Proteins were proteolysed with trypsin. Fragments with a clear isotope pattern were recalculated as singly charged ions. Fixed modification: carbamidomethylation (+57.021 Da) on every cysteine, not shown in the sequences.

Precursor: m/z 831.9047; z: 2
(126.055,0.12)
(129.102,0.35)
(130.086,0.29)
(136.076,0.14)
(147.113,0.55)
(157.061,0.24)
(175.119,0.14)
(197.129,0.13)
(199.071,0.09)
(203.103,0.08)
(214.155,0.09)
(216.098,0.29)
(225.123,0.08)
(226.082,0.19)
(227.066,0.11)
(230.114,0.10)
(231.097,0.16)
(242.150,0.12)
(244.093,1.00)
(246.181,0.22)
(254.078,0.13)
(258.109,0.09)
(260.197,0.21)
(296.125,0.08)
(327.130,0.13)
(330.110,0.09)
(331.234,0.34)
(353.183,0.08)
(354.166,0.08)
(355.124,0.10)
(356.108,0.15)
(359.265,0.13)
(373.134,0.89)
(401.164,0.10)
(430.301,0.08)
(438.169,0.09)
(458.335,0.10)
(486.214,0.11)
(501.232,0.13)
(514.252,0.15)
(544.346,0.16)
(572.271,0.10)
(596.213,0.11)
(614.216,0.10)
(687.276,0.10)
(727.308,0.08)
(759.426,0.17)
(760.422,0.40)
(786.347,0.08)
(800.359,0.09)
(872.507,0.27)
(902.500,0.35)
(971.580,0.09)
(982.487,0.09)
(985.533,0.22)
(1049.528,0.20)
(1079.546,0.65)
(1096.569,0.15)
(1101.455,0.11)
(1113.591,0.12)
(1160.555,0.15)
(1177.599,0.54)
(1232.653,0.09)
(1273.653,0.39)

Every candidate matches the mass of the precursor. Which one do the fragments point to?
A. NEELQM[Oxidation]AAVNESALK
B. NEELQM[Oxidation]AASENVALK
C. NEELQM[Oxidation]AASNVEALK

B fits best.

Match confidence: confident, 99%
Fragment annotation: 129.102: y1-H2O, 130.086: y1-NH3, 147.113: y1, 214.155: LQ-CO internal, 216.098: a2, 226.082: b2-H2O, 227.066: b2-NH3, 230.114: AAS internal, 242.150: LQ internal, 244.093: b2, 260.197: y2, 331.234: y3, 355.124: b3-H2O, 356.108: b3-NH3, 373.134: b3, 430.301: y4, 486.214: b4, 544.346: y5, 760.422: y7, 902.500: y9, 985.533: y10-CH4SO, 1049.528: y10, 1101.455: b10-H2O, 1113.591: y11-CH4SO, 1160.555: y11-NH3, 1177.599: y11, 1273.653: y12-NH3